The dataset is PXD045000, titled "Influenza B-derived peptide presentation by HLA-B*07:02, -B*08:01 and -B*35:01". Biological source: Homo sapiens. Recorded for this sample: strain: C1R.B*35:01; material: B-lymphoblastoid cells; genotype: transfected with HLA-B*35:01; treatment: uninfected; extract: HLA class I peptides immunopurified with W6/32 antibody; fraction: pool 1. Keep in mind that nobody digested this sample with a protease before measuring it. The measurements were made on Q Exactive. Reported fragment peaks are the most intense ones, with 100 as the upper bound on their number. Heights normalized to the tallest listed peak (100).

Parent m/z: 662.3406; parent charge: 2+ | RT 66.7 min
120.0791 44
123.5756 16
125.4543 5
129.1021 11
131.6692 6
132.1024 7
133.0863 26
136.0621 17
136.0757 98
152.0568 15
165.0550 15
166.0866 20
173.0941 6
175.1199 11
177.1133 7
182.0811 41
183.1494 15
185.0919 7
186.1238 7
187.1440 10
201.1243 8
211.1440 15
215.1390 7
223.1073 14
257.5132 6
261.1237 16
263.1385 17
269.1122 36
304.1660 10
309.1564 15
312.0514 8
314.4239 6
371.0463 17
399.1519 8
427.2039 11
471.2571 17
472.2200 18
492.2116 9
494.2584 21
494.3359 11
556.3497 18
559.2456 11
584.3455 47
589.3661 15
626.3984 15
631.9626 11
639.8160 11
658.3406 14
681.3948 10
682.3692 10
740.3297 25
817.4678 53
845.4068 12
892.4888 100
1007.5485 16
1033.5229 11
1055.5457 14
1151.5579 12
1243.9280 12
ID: IPYPLPPNYSY
Certainty: confident, 99%
Modified residues: none
Calculated mass: 1322.6547 Da
Intensity explained: 45%
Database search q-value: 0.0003
Protein: Equilibrative nucleobase transporter 1 (SLC43A3, Q8NBI5)
Position in protein: 213-223
Ion assignments:
| m/z | ion |
|---|---|
| 892.4888 | b8 |
| 136.0757 | imm. Y |
| 584.3455 | b5 |
| 182.0811 | y1 |
| 269.1122 | y2 |
| 740.3297 | y6 |
| 472.2200 | int PPNY |
| 556.3497 | a5 |
| 471.2571 | b4 |
| 211.1440 | b2 |
| 309.1564 | int PPN |
| 183.1494 | a2 |
| 1055.5457 | b9 |
| 559.2456 | int PPNYS |
| 681.3948 | b6 |